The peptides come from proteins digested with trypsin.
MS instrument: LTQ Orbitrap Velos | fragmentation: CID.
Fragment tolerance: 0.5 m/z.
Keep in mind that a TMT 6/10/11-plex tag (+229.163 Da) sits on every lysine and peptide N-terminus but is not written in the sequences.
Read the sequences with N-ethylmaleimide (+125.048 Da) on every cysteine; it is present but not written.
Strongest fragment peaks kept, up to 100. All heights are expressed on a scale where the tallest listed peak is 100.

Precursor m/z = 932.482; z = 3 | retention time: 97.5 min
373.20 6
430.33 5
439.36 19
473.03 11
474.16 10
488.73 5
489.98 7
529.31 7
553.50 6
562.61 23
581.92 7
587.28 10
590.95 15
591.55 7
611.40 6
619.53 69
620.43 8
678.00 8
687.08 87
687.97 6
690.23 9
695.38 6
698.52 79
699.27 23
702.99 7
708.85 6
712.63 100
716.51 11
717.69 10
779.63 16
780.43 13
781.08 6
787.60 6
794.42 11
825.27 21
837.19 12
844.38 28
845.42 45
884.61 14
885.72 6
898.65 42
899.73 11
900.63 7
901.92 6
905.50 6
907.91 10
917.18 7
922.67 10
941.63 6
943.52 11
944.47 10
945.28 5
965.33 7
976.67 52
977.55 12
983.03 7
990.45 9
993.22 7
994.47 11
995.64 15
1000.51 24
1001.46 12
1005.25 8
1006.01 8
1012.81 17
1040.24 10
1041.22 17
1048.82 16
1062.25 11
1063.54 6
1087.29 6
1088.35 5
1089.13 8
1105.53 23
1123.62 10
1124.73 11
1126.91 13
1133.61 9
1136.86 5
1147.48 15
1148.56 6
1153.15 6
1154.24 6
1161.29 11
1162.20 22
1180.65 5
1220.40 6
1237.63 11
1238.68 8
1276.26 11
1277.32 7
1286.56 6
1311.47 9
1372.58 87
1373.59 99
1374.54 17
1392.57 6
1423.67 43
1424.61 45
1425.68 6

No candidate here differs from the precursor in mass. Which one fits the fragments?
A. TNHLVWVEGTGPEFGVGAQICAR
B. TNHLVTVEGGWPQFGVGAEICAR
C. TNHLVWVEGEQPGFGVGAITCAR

Selected: B, TNHLVTVEGGWPQFGVGAEICAR. Series b and y, matched ions: 18 for A, 33 for B and 9 for C.

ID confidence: almost certain
Identified fragments: 474.16 y3; 587.28 y4; 590.95 b9^2+; 619.53 b10^2+; 687.08 y12^2+; 695.38 b4; 699.27 y5-NH3; 712.63 b11^2+; 794.42 b5; 837.19 y15^2+; 844.38 y7; 898.65 b14^2+; 943.52 y8; 976.67 b16^2+; 994.47 b7; 1000.51 y9; 1105.53 b8-H2O or b19^2+; 1123.62 b8; 1147.48 y10; 1148.56 y10 isotope; 1180.65 b9; 1237.63 b10; 1238.68 b10 isotope; 1372.58 y12; 1423.67 b11; 1424.61 b11 isotope